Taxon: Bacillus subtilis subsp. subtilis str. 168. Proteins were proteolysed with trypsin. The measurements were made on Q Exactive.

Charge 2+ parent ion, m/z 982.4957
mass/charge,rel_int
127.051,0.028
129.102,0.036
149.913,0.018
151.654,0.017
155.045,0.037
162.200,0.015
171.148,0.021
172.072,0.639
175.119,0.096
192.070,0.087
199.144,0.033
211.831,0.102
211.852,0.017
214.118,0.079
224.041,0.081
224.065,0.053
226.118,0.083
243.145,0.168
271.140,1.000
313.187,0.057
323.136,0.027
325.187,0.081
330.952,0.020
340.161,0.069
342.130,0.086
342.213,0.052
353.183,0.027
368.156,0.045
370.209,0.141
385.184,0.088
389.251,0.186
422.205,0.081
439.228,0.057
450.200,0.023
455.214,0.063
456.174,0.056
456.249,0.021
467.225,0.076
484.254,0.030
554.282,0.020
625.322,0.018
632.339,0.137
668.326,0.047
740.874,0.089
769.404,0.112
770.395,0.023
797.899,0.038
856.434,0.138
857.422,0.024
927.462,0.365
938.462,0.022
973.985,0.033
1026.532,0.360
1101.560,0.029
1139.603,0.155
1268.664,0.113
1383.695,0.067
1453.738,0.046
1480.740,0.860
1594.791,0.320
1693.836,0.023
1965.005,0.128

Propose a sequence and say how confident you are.
1. GNVVNPDEIVASHGADTLR (99%)

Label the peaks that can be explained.
155.045 b(2)-NH3 | 171.148 int(VV-CO) | 172.072 b(2) | 175.119 y(1) | 199.144 int(VV) | 214.118 int(NV) | 243.145 a(3) | 271.140 b(3) | 313.187 int(NVV) | 342.130 int(PDE) | 342.213 a(4) | 353.183 b(4)-NH3 | 370.209 b(4) | 389.251 y(3) | 455.214 int(PDEI) | 456.174 int(NPDE) | 467.225 b(5)-NH3 | 484.254 b(5) | 554.282 int(PDEIV) | 625.322 int(PDEIVA) | 632.339 y(6) | 740.874 y(14)^2+ | 769.404 y(7) | 797.899 y(15)^2+ | 856.434 y(8) | 927.462 y(9) | 938.462 b(9) | 973.985 parent-NH3^2+ | 1026.532 y(10) | 1139.603 y(11) | 1268.664 y(12) | 1383.695 y(13) | 1480.740 y(14) | 1594.791 y(15) | 1693.836 y(16)

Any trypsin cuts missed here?
There are none.

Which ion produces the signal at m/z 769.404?
Peak at m/z 769.404, assigned y(7): the last 7 residues (HGADTLR), charge 1+.